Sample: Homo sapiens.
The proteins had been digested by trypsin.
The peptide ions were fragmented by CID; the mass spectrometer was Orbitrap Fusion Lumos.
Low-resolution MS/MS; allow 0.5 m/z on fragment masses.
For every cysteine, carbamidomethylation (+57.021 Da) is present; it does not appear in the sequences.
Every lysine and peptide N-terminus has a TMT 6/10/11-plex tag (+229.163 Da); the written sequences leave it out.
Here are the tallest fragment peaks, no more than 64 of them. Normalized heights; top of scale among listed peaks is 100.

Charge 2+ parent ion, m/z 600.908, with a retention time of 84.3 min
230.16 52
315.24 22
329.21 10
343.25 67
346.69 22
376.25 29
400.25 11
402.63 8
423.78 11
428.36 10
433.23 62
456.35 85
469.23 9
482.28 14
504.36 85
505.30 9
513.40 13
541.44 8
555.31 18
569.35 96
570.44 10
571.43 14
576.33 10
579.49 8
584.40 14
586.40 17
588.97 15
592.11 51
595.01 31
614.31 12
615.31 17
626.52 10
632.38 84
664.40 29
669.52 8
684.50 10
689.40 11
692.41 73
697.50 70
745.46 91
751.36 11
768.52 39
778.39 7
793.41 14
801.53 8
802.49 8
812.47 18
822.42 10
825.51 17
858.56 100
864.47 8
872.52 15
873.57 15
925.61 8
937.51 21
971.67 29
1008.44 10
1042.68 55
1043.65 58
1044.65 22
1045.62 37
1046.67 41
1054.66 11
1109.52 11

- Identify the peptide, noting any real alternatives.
  LLLQAGK
Certainty: secure
Alternative assignments: nothing close

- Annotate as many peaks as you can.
  315.24 a1, 343.25 b1, 376.25 y1, 428.36 a2, 433.23 y2, 456.35 b2, 504.36 y3, 505.30 y3 iso1, 541.44 a3, 569.35 b3, 570.44 b3 iso1, 592.11 precursor-18^2, 632.38 y4, 669.52 a4, 697.50 b4, 745.46 y5, 768.52 b5, 825.51 b6, 858.56 y6

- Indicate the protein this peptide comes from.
  rRNA methyltransferase 1, mitochondrial (MRM1, Q6IN84), residues 72 to 78.